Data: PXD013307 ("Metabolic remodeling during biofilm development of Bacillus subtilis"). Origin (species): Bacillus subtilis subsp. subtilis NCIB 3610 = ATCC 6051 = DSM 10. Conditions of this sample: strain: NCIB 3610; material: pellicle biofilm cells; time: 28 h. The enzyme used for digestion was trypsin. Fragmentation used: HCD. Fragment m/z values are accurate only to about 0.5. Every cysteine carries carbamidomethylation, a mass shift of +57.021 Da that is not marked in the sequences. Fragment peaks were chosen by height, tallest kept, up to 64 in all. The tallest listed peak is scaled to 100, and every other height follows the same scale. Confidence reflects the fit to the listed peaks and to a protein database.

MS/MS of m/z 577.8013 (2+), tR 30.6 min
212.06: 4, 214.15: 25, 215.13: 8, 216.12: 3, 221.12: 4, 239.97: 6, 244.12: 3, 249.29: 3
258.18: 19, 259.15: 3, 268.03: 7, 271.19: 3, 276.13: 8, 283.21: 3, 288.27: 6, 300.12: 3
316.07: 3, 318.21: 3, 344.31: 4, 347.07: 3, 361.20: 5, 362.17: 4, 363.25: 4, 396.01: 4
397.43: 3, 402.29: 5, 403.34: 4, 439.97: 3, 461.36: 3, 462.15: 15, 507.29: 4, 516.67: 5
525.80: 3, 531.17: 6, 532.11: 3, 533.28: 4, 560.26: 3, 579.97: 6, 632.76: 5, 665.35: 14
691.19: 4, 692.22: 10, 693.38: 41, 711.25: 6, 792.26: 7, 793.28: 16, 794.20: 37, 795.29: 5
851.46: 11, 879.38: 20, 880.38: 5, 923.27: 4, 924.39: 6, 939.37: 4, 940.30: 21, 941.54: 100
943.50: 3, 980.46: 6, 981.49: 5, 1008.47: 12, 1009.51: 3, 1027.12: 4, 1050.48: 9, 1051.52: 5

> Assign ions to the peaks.
y2 +EK	276.13
y3 +W	462.15
b2 +[-17.0265]-QR	268.03
b6	693.38
b7 +W	879.38
b8 +E	1008.47
y2-H2O	258.18
a6	665.35
a7	851.46
a8	980.46
b7 M+1	880.38
b8 M+1	1009.51

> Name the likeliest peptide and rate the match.
1. [-17.0265]-QRQPSLWEK: 0.98

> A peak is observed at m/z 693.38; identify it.
The peak at m/z 693.38 comes from b6, that is, the first 6 residues (QRQPSL), charge 1+.